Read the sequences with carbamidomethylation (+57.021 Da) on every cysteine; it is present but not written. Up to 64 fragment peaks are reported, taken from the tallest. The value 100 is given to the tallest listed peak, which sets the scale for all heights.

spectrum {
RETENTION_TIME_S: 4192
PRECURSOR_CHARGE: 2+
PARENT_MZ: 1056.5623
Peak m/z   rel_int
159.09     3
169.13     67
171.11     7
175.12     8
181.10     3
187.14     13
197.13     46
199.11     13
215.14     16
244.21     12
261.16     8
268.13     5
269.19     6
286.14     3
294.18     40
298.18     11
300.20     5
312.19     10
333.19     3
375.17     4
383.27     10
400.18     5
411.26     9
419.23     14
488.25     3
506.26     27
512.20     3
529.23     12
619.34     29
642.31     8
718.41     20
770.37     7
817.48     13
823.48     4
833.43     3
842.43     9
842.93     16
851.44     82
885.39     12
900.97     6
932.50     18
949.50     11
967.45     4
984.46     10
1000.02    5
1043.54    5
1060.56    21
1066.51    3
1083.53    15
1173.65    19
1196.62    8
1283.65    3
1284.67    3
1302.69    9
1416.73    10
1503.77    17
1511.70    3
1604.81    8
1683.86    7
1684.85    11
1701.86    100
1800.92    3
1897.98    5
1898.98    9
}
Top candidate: ITPVPTSNELQDVVLSGTNK, 99%
Precursor error: -0.5 ppm; Cleavages seen: 17 of 19; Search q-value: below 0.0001; Protein match: Nucleolar GTP-binding protein 1 (EHI_174940, C4LZL9); Order not shown by the fragments: G17-T18, N19-K20
Interpreted peaks:
261.16,y2
419.23,y4
506.26,y5
619.34,y6
718.41,y7
817.48,y8
932.50,y9
1060.56,y10
1173.65,y11
1302.69,y12
1416.73,y13
1503.77,y14
1604.81,y15
1701.86,y16
851.44,y16^2+
1800.92,y17
900.97,y17^2+
1897.98,y18
949.50,y18^2+
1000.02,y19^2+
215.14,b2
312.19,b3
411.26,b4
488.25,y5-H2O
1043.54,y10-NH3
1284.67,y12-H2O
1683.86,y16-H2O
1684.85,y16-NH3
842.43,y16-H2O^2+
842.93,y16-NH3^2+
197.13,b2-H2O
294.18,b3-H2O
187.14,a2
383.27,a4
171.11,int. TP-CO
181.10,int. TP-H2O
199.11,int. TP
268.13,int. PTS-H2O
286.14,int. PTS
298.18,int. TPV
400.18,int. PTSN
529.23,int. PTSNE
642.31,int. PTSNEL
1898.98,y18 M+1

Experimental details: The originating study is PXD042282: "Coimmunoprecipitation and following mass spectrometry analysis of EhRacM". The sample was obtained from Entamoeba histolytica HM-1:IMSS. Recorded for this sample: strain: HM-1:IMSS; material: trophozoites; genotype: empty vector (pEhEx-HA mock); treatment: DSP crosslinking; medium: BIS medium; extract: anti-HA co-immunoprecipitation eluate. Cleaved with trypsin. What were the spectra measured on? Orbitrap Fusion Lumos.